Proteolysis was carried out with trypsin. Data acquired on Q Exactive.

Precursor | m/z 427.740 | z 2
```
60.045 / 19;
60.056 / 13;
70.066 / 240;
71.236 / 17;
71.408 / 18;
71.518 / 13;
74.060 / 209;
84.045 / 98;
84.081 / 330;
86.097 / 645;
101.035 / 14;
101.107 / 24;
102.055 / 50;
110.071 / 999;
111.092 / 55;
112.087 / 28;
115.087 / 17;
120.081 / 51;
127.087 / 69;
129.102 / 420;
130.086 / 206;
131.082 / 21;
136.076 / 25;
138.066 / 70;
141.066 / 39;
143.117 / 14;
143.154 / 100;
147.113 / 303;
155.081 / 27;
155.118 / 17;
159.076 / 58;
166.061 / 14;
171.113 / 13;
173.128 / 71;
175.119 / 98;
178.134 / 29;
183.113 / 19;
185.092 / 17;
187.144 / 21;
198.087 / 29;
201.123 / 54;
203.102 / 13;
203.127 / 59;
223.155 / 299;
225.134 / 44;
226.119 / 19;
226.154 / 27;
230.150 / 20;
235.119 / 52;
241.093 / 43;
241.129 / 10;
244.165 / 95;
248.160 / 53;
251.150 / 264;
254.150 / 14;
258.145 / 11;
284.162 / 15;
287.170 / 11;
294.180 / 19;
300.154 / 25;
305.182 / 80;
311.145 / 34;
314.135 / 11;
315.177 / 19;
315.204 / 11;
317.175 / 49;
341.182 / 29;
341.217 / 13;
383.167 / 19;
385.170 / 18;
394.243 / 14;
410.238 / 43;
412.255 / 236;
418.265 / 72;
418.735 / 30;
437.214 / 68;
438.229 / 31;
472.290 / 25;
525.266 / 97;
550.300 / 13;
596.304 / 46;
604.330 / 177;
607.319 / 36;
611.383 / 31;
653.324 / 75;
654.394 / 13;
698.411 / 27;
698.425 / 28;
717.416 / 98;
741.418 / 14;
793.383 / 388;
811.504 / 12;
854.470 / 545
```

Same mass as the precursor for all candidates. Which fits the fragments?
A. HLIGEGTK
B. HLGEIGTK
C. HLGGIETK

Option: B; peptide: HLGEIGTK.

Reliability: very strong, 99%
Matched peaks: 74.060 is immonium T, 84.045 is immonium E-H2O, 84.081 is immonium K-NH3, 86.097 is immonium L/I, 101.107 is immonium K, 102.055 is immonium E, 110.071 is immonium H, 129.102 is y1-H2O, 130.086 is y1-NH3, 131.082 is int GT-CO, 141.066 is int GT-H2O, 143.117 is int LG-CO, 147.113 is y1, 159.076 is int GT, 171.113 is int LG, 201.123 is y4-NH3++, 223.155 is a2, 230.150 is y2-H2O, 248.160 is y2, 251.150 is b2, 287.170 is y3-H2O, 300.154 is int LGE, 305.182 is y3, 418.265 is y4, 418.735 is precursor-H2O++, 437.214 is b4, 550.300 is b5, 604.330 is y6, 607.319 is b6, 717.416 is y7, 854.470 is precursor